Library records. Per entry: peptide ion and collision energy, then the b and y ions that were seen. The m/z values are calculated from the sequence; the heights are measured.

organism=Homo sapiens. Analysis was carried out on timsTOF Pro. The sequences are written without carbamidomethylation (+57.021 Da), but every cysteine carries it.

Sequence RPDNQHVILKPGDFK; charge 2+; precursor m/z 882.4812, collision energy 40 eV
[369.188, 652] = b(3); [483.231, 999] = b(4); [563.282, 460] = y(5); [691.377, 547] = y(6); [804.461, 426] = y(7); [847.417, 756] = b(7);
[960.501, 930] = b(8); [1073.585, 686] = b(9); [1201.680, 547] = b(10)

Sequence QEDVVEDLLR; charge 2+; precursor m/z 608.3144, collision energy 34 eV
[288.203, 437] = y(2); [401.287, 370] = y(3); [472.204, 480] = b(4); [516.314, 476] = y(4); [645.357, 428] = y(5); [744.425, 999] = y(6);
[843.493, 187] = y(7); [958.520, 711] = y(8); [1087.563, 149] = y(9)

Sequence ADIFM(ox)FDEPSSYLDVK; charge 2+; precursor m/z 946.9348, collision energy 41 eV
[361.208, 889] = y(3); [447.224, 856] = b(4); [474.292, 779] = y(4); [594.259, 527] = b(5); [637.356, 867] = y(5); [811.420, 110] = y(7);
[856.355, 779] = b(7); [908.472, 823] = y(8); [985.397, 999] = b(8); [1037.515, 648] = y(9); [1152.542, 702] = y(10); [1169.482, 724] = b(10);
[1299.610, 626] = y(11); [1446.646, 659] = y(12)

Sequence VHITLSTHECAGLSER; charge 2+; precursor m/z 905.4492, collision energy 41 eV
[350.219, 999] = b(3); [451.266, 597] = b(4); [564.350, 783] = b(5); [792.367, 492] = y(7); [921.409, 440] = y(8); [1058.468, 186] = y(9);
[1246.548, 723] = y(11); [1359.632, 477] = y(12)

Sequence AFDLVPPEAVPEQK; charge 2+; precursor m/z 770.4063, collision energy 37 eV
[219.113, 444] = b(2); [334.140, 999] = b(3); [447.224, 551] = b(4); [501.267, 437] = y(4); [546.292, 346] = b(5); [600.335, 471] = y(5);
[671.372, 285] = y(6); [897.468, 179] = y(8); [994.520, 311] = y(9); [1093.589, 239] = y(10)

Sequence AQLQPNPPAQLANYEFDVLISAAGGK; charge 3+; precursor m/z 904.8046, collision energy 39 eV
[332.193, 496] = y(4); [441.246, 631] = b(4); [490.262, 831] = y(6); [652.341, 751] = b(6); [716.430, 551] = y(8); [815.499, 679] = y(9);
[917.484, 216] = b(9); [1031.036, 999] = y(20)²⁺; [1045.542, 655] = b(10); [1077.594, 184] = y(11); [1200.613, 919] = y(23)²⁺; [1206.636, 799] = y(12);
[1229.664, 192] = b(12)

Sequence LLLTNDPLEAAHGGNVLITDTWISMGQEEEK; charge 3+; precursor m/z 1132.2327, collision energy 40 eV
[441.307, 483] = b(4); [662.299, 542] = y(5); [719.321, 898] = y(6); [808.426, 533] = b(16)²⁺; [921.510, 398] = b(18)²⁺; [937.393, 517] = y(8);
[972.033, 999] = b(19)²⁺; [1009.556, 279] = b(9); [1029.547, 643] = b(20)²⁺; [1229.652, 347] = b(23)²⁺; [1236.557, 93] = y(10); [1363.161, 855] = y(25)²⁺;
[1528.219, 593] = y(28)²⁺

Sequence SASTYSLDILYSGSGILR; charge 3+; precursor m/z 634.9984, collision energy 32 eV
[426.732, 999] = y(8)²⁺; [458.309, 282] = y(4); [510.219, 648] = b(5); [545.341, 448] = y(5); [597.251, 565] = b(6); [602.362, 620] = y(6);
[689.394, 717] = y(7); [825.362, 682] = b(8); [852.457, 944] = y(8); [938.447, 758] = b(9); [965.541, 496] = y(9); [1078.625, 586] = y(10)

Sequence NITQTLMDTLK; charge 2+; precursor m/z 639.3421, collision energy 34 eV
[260.197, 446] = y(2); [329.182, 464] = b(3); [476.271, 571] = y(4); [558.288, 315] = b(5); [607.312, 725] = y(5); [720.396, 428] = y(6);
[821.444, 993] = y(7); [949.502, 844] = y(8); [1050.550, 999] = y(9)

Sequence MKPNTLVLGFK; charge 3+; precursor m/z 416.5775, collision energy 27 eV
[232.647, 82] = y(4)²⁺; [294.181, 999] = y(2); [351.203, 981] = y(3); [392.723, 445] = b(7)²⁺; [464.287, 818] = y(4); [551.310, 663] = b(10)²⁺;
[572.286, 663] = b(5); [676.439, 500] = y(6); [891.530, 436] = y(8)

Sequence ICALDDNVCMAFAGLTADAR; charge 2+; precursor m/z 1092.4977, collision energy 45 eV
[274.122, 478] = b(2); [361.183, 999] = y(3); [533.268, 393] = y(5); [646.352, 355] = y(6); [688.297, 232] = b(6); [703.373, 360] = y(7);
[774.410, 303] = y(8); [802.340, 223] = b(7); [901.408, 440] = b(8); [921.479, 303] = y(9); [992.516, 341] = y(10); [1123.556, 355] = y(11);
[1263.517, 251] = b(11); [1283.587, 289] = y(12); [1382.656, 166] = y(13); [1410.585, 365] = b(12); [1481.622, 180] = b(13); [1496.698, 43] = y(14)